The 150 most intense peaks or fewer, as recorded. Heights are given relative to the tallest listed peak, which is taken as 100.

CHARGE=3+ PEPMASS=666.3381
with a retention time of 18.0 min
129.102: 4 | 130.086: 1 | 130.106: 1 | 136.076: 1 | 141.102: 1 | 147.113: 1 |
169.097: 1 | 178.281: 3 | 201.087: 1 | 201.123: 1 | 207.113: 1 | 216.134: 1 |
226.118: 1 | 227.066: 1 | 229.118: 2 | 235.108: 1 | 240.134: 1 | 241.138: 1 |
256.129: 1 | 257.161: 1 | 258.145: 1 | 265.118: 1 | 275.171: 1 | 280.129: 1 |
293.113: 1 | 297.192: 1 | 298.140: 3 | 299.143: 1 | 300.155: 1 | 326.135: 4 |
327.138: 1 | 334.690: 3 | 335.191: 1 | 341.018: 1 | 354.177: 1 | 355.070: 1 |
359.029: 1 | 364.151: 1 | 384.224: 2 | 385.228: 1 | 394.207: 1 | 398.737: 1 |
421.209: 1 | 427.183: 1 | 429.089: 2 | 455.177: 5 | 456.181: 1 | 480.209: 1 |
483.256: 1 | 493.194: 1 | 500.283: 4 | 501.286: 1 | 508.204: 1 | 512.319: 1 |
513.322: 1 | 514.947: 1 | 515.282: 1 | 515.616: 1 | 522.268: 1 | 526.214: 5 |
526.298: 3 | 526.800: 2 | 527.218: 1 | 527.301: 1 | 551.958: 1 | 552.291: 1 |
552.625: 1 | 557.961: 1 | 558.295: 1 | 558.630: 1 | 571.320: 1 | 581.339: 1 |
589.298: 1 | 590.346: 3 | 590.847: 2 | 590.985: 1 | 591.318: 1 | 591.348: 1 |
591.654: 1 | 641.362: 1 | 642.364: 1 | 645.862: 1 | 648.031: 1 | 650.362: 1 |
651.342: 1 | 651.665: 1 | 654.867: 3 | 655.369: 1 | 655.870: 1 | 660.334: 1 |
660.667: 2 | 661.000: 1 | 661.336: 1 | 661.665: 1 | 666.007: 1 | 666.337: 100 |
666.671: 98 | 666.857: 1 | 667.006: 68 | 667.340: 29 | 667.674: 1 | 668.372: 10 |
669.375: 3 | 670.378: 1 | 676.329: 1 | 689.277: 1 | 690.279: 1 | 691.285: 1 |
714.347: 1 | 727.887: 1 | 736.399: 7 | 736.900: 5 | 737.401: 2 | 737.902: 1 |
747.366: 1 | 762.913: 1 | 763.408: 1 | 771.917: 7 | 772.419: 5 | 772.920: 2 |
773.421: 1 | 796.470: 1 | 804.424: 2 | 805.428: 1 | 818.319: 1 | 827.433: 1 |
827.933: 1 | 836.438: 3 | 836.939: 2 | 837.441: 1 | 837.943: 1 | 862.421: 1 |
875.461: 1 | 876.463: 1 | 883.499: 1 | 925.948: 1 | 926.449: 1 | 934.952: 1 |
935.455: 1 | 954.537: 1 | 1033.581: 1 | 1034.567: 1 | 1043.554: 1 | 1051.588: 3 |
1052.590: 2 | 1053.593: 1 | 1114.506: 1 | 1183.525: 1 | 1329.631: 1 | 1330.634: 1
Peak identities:
129.102  y1-H2O
130.086  y1-NH3
130.106  y1-H2O iso1
136.076  Imm-Y
141.102  int(PA-CO)
147.113  y1
169.097  int(PA)
201.087  int(EA)
201.123  int(VE-CO)
207.113  int(AY-CO)
216.134  int(SK)
226.118  int(PQ)
227.066  b2
229.118  int(VE)
235.108  int(AY)
256.129  int(PAS)
257.161  y2-H2O
258.145  y2-NH3
265.118  int(YE-CO)
275.171  y2
293.113  int(YE)
297.192  int(KPA)
298.140  a3
299.143  a3 iso1
300.155  int(VEA)
326.135  b3
327.138  b3 iso1
334.690  y6^2+
335.191  y6^2+ iso1
354.177  int(PQQ)
364.151  int(EAY)
384.224  int(KPAS)
385.228  int(KPAS) iso1
394.207  int(PAPQ)
398.737  y7^2+
421.209  int(YEK)
427.183  a4
455.177  b4
456.181  b4 iso1
483.256  y4-NH3
493.194  int(EAYE)
500.283  y4
501.286  y4 iso1
508.204  b5-H2O
522.268  int(PAPQQ)
526.214  b5
526.298  y10^2+
526.800  y10^2+ iso1
527.218  b5 iso1
527.301  y10^2+ iso2
557.961  y15^3+
558.295  y15^3+ iso1
558.630  y15^3+ iso2
571.320  y5
581.339  y11-H2O^2+
590.346  y11^2+
590.847  y11^2+ iso1
590.985  y16^3+
591.318  y16^3+ iso1
591.348  y11^2+ iso2
591.654  y16^3+ iso2
645.862  y12-H2O^2+
651.342  y6-NH3
654.867  y12^2+
655.369  y12^2+ iso1
655.870  y12^2+ iso2
660.334  p-H2O^3+
660.667  p-NH3^3+
661.000  p-NH3^3+ iso1
661.336  p-NH3^3+ iso2
661.665  p-NH3^3+ iso3
666.337  p^3+
666.671  p^3+ iso1
667.006  p^3+ iso2
667.340  p^3+ iso3
668.372  y6
669.375  y6 iso1
670.378  y6 iso2
689.277  b6
690.279  b6 iso1
691.285  b6 iso2
727.887  y13-NH3^2+
736.399  y13^2+
736.900  y13^2+ iso1
737.401  y13^2+ iso2
737.902  y13^2+ iso3
762.913  y14-H2O^2+
763.408  y14-NH3^2+
771.917  y14^2+
772.419  y14^2+ iso1
772.920  y14^2+ iso2
773.421  y14^2+ iso3
796.470  y7
818.319  b7
827.433  y15-H2O^2+
827.933  y15-H2O^2+ iso1
836.438  y15^2+
836.939  y15^2+ iso1
837.441  y15^2+ iso2
837.943  y15^2+ iso3
883.499  y8
925.948  b17^2+
926.449  b17^2+ iso1
954.537  y9
1033.581  y10-H2O
1034.567  y10-NH3
1051.588  y10
1052.590  y10 iso1
1053.593  y10 iso2
1114.506  b10
1183.525  b11-H2O
1329.631  b12
1330.634  b12 iso1
Sequence: [Gln->pyro-Glu]-QDVEAYEKPASKPAPQQK 99%
Modifications: cyclisation to pyroglutamate on the N-terminus
Chemical formula: C88H137N23O30
Bond coverage: 15 of 17
From protein: Dihydrolipoyllysine-residue succinyltransferase component of 2-oxoglutarate dehydrogenase complex (odhB, P16263)
Taxon: Bacillus subtilis
Neutral mass: 1995.992 Da

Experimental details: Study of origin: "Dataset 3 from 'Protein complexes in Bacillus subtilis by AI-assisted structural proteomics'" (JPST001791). Sample origin: Bacillus subtilis subsp. subtilis str. 168. Experimental condition: strain: 168; material: cells, soluble proteome; treatment: in-cell crosslinking with DSSO; extract: crosslinked peptides enriched by cation exchange and size exclusion chromatography. Enzyme used for proteolysis: trypsin. Mass spectrometer: Orbitrap Fusion Lumos.